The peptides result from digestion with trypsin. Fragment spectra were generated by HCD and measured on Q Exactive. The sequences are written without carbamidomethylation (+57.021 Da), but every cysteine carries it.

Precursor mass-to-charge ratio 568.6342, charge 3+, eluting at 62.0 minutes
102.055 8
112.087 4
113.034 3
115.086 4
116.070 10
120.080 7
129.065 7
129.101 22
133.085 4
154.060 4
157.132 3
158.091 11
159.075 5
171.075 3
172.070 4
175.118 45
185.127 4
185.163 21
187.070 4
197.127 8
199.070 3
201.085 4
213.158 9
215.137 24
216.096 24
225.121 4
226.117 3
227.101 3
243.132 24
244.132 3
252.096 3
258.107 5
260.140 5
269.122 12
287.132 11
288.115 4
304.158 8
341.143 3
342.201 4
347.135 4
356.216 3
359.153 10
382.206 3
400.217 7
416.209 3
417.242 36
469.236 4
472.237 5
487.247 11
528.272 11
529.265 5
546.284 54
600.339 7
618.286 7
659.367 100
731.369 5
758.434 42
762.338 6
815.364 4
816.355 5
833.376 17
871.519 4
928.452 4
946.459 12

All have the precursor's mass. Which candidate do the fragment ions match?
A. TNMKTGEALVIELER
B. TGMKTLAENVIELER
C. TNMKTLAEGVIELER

TNMKTGEALVIELER, choice A. Matching b and y ions: 12 for A, 8 for B and 9 for C.

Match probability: 99%
Matched peaks:
mz,ion
175.118,y1
304.158,y2
417.242,y3
546.284,y4
659.367,y5
758.434,y6
871.519,y7
216.096,b2
347.135,b3
762.338,b7
833.376,b8
946.459,b9
158.091,y1-NH3
287.132,y2-NH3
400.217,y3-NH3
528.272,y4-H2O
199.070,b2-NH3
815.364,b8-H2O
816.355,b8-NH3
928.452,b9-H2O
157.132,int. AL-CO
159.075,int. TG
185.127,int. AL
185.163,int. LV-CO
187.070,int. GE
201.085,int. EA
213.158,int. LV
215.137,int. IE-CO
225.121,int. IE-H2O
243.132,int. IE
258.107,int. GEA
260.140,int. MK
288.115,int. TGE
342.201,int. VIE
356.216,int. IEL
359.153,int. TGEA
416.209,int. KTGE
102.055,Imm-E
112.087,Imm-R-NH3